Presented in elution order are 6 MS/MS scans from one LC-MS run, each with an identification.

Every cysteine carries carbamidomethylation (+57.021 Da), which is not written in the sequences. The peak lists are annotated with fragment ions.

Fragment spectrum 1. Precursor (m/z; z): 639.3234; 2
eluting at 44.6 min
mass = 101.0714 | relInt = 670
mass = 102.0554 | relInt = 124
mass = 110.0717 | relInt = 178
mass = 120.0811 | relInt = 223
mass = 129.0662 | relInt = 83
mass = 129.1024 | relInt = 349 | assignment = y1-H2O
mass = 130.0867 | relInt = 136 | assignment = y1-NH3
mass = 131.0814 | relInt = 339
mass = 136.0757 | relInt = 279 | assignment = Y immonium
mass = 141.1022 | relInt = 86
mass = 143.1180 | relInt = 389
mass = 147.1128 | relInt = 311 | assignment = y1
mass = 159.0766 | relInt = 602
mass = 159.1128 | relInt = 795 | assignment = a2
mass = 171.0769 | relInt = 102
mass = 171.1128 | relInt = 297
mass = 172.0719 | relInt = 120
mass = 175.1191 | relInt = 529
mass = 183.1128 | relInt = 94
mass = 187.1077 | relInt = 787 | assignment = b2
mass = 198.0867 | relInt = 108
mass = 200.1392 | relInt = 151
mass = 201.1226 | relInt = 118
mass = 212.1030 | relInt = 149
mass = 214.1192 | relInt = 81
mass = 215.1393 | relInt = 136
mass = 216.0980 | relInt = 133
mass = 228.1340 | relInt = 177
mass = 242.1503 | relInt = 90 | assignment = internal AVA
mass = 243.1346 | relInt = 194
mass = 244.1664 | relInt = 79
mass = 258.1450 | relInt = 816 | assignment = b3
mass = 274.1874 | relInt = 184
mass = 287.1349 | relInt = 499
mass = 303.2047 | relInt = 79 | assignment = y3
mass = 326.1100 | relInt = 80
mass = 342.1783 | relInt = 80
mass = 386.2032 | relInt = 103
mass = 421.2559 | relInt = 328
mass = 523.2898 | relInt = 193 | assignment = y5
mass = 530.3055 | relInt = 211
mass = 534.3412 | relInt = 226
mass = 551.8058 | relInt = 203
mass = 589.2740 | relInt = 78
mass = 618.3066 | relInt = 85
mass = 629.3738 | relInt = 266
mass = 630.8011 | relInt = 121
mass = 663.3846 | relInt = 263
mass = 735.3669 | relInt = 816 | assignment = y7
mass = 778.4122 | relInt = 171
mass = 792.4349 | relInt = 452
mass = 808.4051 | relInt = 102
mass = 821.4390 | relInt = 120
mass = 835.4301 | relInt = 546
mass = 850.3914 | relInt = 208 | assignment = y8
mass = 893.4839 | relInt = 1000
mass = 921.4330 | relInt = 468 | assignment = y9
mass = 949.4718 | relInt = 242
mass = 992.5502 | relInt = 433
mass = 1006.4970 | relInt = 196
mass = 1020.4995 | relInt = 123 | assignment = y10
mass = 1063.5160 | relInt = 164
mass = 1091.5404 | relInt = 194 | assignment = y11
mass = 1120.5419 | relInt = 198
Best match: SVAVADPDGYGVK, 0.99
Cleavages seen: 8 of 12
Order not fixed by the main ion series: S1-V2, P7-D8, G9-Y10, G11-V12
Likely also present: TGGGGNGDELFVR [z=2] - 159.0766 -> b2; 175.1191 -> y1; 216.0980 -> b3; 274.1874 -> y2; 421.2559 -> y3; 534.3412 -> y4; 663.3846 -> y5; 778.4122 -> y6; 835.4301 -> y7; 949.4718 -> y8; 1006.4970 -> y9; 1063.5160 -> y10; 1120.5419 -> y11

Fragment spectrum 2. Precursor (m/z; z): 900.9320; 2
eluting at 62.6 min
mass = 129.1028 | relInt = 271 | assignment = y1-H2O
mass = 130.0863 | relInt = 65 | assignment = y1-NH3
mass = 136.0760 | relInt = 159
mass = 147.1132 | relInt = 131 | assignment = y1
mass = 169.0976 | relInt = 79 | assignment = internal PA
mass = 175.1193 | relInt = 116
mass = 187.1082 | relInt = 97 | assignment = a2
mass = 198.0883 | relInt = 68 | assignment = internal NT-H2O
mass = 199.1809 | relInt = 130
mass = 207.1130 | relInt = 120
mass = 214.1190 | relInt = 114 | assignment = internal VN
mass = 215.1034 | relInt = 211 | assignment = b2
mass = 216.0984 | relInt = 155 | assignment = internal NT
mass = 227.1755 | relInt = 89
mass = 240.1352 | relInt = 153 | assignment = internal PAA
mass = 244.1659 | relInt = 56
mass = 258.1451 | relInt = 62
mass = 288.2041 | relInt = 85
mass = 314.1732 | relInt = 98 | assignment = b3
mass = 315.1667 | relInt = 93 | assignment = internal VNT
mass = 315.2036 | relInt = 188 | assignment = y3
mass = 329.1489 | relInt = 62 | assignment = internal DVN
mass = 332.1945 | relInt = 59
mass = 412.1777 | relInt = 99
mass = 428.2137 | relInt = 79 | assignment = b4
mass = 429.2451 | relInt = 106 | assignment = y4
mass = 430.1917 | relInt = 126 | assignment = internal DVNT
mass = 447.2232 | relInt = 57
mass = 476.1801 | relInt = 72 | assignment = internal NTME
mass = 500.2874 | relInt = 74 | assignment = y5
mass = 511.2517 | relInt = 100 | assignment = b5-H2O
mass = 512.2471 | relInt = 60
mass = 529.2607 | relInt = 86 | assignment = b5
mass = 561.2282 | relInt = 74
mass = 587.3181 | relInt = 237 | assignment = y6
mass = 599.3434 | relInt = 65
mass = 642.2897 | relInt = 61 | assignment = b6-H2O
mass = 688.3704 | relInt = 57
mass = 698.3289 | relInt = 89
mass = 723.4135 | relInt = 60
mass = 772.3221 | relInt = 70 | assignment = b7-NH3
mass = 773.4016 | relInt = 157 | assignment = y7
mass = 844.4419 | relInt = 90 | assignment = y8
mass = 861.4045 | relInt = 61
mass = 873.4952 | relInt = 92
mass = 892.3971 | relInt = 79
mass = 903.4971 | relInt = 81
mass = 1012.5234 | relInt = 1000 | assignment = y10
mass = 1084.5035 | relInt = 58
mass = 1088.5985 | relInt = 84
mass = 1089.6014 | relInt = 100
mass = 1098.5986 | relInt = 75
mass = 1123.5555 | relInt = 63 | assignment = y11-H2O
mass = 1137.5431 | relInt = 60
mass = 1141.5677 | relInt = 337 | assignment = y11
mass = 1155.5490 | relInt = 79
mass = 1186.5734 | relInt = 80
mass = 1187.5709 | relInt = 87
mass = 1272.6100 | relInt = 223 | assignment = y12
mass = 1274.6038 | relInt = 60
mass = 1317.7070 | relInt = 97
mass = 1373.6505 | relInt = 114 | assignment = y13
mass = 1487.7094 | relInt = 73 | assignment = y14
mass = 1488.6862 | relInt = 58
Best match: VDVNTMEPAAWSANPAK, 0.99
Cleavages seen: 13 of 16
Order not fixed by the main ion series: V1-D2, P8-A9, P15-A16

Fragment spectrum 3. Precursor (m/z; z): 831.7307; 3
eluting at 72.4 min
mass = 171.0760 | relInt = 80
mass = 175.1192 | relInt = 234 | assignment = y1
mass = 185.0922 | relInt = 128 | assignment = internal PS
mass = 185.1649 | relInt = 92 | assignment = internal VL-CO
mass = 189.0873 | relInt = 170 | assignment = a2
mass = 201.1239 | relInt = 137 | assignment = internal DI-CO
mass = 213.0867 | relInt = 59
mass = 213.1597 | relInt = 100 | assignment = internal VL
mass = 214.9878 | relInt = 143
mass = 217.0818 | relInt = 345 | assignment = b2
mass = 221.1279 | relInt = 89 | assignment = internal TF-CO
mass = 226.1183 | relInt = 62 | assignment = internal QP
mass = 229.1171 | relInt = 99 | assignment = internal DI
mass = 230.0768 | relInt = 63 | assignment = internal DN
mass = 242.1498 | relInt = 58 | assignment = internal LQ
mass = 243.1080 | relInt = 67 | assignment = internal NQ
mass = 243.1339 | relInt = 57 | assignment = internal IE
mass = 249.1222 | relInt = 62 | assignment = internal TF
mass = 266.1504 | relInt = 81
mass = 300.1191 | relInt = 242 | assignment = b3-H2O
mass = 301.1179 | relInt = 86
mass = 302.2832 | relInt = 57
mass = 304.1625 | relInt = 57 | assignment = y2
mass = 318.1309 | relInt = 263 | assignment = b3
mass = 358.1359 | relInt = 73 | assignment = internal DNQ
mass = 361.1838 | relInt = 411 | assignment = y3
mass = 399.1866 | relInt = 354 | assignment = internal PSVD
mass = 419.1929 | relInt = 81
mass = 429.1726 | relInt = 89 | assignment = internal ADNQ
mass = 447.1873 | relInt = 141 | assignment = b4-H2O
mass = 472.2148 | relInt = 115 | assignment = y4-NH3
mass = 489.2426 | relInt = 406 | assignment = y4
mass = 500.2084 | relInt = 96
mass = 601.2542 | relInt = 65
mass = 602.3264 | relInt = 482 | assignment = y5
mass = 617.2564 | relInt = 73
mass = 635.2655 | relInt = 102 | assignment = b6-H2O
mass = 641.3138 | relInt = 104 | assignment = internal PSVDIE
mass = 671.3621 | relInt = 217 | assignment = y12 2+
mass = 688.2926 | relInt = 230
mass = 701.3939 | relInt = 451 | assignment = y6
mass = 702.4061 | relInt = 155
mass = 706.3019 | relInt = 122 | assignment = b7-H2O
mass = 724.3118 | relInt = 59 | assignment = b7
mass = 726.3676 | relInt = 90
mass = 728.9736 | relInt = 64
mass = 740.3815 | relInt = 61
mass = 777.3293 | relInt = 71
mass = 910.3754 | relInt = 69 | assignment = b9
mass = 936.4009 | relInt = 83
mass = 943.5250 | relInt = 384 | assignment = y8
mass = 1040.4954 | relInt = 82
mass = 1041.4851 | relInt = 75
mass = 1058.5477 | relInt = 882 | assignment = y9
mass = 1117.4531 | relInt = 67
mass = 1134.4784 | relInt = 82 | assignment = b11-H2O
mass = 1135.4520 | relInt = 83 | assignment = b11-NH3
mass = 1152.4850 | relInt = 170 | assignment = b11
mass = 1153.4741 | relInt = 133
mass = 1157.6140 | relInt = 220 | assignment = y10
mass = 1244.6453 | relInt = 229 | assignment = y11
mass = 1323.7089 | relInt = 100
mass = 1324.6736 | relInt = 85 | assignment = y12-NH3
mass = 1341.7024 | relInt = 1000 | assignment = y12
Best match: SETFSTAADNQPSVDIEVLQGER, 0.99
Cleavages seen: 15 of 22
Order not fixed by the main ion series: S1-E2, F4-A7, A8-D9, N10-Q11, I16-E17

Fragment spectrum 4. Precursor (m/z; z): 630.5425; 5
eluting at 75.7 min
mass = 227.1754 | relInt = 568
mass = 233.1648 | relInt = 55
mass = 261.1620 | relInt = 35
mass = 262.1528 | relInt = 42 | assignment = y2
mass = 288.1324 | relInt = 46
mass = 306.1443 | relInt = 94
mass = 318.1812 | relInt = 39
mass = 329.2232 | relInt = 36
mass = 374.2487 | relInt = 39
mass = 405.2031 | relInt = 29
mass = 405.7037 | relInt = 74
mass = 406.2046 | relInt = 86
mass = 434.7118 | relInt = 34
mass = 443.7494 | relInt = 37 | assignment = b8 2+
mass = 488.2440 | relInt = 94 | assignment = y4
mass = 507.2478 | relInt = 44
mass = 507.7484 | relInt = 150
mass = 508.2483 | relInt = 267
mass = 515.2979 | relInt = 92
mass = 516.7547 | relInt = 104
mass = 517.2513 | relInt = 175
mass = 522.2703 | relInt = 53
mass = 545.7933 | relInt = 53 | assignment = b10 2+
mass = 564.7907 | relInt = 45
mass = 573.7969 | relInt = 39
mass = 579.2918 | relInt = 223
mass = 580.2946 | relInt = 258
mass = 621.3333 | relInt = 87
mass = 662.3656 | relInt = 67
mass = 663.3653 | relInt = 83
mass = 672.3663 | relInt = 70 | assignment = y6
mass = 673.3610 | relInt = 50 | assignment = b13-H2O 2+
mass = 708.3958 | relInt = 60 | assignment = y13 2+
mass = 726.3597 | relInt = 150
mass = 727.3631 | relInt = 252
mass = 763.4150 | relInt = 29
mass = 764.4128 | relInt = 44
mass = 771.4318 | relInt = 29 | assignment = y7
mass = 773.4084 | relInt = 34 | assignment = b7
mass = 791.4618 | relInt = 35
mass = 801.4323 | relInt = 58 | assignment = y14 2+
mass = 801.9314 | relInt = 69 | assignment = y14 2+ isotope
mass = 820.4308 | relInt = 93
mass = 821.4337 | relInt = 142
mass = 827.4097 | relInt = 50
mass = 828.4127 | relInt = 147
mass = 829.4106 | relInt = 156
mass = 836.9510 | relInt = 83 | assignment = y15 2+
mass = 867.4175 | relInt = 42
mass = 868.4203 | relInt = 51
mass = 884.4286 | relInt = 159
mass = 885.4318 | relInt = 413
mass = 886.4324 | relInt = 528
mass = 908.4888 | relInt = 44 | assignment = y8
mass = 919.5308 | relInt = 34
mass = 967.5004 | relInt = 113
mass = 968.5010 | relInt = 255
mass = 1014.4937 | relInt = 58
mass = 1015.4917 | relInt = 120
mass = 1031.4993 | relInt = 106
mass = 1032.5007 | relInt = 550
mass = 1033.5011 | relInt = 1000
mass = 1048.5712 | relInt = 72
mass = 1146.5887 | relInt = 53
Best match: LNHHLTGLFGVSSLAWTGHLVHVAIPESR, 0.90
Cleavages seen: 11 of 28
Order not fixed by the main ion series: L1-G7, F9-G10, V11-L14, T17-V21, A24-I25, P26-E27, S28-R29
Likely also present: LLFGTFGSLM(+15.99)R [z=2] - 227.1754 -> b2; 522.2703 -> y4; 579.2918 -> y5; 726.3597 -> y6; 827.4097 -> y7; 884.4286 -> y8; 1031.4993 -> y9

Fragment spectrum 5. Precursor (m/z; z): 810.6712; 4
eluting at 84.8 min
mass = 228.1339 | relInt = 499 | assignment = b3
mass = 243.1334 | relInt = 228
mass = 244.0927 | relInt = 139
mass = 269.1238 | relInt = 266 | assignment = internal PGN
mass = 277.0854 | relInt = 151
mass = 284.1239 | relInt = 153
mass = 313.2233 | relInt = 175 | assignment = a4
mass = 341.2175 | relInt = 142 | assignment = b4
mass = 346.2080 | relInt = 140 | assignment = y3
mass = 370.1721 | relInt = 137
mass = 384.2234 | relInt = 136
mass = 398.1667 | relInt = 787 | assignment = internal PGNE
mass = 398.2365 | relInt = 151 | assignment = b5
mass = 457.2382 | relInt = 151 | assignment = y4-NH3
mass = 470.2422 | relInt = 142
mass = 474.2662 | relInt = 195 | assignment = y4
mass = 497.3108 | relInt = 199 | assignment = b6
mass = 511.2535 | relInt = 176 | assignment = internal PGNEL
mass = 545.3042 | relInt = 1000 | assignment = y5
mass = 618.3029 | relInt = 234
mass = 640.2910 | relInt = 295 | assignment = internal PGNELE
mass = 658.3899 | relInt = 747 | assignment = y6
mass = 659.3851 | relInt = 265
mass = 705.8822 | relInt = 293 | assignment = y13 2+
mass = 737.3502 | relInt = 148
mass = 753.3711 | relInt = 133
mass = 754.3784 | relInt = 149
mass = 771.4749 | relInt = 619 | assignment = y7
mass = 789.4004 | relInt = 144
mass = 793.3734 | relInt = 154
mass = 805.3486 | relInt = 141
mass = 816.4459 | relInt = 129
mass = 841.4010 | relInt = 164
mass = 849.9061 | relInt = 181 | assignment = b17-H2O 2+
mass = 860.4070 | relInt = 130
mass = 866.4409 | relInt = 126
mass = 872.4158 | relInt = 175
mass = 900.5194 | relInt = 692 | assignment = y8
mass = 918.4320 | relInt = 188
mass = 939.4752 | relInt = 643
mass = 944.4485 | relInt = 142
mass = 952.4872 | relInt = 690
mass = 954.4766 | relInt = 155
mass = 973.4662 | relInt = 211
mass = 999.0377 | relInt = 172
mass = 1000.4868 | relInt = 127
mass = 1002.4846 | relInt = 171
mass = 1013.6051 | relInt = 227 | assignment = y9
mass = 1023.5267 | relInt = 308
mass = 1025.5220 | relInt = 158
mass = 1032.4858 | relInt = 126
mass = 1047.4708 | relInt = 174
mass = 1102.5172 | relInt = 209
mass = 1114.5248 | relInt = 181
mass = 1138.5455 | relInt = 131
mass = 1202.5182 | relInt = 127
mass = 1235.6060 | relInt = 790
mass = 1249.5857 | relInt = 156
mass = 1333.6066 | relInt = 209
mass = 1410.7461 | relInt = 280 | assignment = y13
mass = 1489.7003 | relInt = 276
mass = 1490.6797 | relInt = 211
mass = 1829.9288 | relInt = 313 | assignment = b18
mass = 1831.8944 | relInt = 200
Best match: AGVIGVSEDVIRGDCSTLPGNELELIAQQAK, 0.90
Cleavages seen: 12 of 30
Order not fixed by the main ion series: A1-V3, S7-L18, P19-E22, Q29-K31

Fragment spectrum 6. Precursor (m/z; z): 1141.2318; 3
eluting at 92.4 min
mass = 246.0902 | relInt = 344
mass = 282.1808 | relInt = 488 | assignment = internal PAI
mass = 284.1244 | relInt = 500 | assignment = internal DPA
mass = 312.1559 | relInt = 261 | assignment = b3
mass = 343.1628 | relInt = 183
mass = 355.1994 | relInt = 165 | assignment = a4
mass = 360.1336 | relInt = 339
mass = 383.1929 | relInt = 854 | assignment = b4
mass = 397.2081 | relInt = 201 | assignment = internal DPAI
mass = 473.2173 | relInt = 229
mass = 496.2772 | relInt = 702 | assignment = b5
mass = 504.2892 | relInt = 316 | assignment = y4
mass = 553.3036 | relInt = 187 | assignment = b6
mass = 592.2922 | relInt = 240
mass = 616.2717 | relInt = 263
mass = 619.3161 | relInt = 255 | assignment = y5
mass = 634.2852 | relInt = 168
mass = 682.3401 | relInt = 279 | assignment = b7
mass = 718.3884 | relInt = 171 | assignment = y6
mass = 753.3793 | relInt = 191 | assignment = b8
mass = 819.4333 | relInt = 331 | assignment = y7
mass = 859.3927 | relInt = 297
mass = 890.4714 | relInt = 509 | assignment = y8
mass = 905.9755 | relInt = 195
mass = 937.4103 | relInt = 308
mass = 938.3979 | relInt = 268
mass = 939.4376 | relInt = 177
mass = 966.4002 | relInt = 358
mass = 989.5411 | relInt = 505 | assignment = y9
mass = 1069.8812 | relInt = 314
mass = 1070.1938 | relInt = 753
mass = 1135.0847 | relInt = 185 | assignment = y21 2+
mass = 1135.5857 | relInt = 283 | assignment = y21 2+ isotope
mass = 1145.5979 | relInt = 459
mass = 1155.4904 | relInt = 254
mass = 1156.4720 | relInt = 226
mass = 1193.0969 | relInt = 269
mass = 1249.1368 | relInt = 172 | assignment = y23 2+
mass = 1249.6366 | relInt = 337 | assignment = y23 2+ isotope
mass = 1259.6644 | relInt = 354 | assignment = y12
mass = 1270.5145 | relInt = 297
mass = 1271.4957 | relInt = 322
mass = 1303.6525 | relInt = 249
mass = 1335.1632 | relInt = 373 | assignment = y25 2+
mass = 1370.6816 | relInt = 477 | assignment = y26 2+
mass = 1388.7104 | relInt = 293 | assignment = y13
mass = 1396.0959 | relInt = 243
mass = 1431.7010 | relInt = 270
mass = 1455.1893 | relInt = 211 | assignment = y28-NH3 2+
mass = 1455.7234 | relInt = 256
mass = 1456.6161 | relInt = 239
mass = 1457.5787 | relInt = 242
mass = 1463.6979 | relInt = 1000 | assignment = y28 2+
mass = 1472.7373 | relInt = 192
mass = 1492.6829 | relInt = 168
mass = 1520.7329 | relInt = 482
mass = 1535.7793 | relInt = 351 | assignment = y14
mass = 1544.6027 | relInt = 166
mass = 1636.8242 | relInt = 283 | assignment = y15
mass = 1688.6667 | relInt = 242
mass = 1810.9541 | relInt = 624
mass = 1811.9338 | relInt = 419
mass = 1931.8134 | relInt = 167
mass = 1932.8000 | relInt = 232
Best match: VDPAIGEAGDIDTSLAM(+15.99)LTFENGVVATVDNSRK, 0.99
Cleavages seen: 18 of 32
Order not fixed by the main ion series: V1-P3, G9-D10, I11-D12, T13-L18, N22-V24, N30-K33

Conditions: The sample was sourced from Ectocarpus siliculosus. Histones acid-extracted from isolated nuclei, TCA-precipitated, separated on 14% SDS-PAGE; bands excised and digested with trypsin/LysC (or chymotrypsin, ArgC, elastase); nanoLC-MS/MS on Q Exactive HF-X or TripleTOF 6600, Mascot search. Proteins were cut into peptides with trypsin. Fragment spectra were generated by HCD and measured on Q Exactive HF-X.